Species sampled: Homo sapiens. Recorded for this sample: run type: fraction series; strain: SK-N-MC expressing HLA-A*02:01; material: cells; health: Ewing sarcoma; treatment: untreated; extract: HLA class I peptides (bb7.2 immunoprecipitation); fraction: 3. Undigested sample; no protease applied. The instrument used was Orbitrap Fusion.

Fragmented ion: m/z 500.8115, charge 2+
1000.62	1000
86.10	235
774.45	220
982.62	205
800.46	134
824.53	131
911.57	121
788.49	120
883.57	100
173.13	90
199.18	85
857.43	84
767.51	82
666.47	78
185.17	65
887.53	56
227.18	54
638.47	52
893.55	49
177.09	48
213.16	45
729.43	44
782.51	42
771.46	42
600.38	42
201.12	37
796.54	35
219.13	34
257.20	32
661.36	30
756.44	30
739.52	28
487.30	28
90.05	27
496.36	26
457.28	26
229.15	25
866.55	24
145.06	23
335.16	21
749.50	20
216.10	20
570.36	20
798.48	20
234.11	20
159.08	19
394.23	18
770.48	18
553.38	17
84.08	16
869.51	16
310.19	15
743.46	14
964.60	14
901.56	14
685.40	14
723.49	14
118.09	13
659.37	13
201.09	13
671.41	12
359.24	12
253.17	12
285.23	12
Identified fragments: 90.05 -> y1 +A; 177.09 -> y2 +S; 234.11 -> y3 +G; 335.16 -> y4 +T; 661.36 -> y7 +RGL; 774.45 -> y8 +L; 887.53 -> y9 +L; 227.18 -> b2 +LL; 496.36 -> b4 +LR; 553.38 -> b5 +G; 666.47 -> b6 +L; 767.51 -> b7 +T; 824.53 -> b8 +G; 911.57 -> b9 +S; 159.08 -> y2-18; 216.10 -> y3-18; 756.44 -> y8-18; 869.51 -> y9-18; 749.50 -> b7-18; 893.55 -> b9-18; 199.18 -> a2; 638.47 -> a6; 739.52 -> a7; 796.54 -> a8; 883.57 -> a9; 1000.62 -> precursor; 86.10 -> imm(L/I)
Best hit: LLLRGLTGSA
Estimated confidence: confident, 99%
Other candidates: none close
PTMs: none | Molecular formula: C44H81N13O13 | Calculated mass: 999.6077 Da | Intensity explained: 65% | Backbone bonds with an ion: 9 of 9 | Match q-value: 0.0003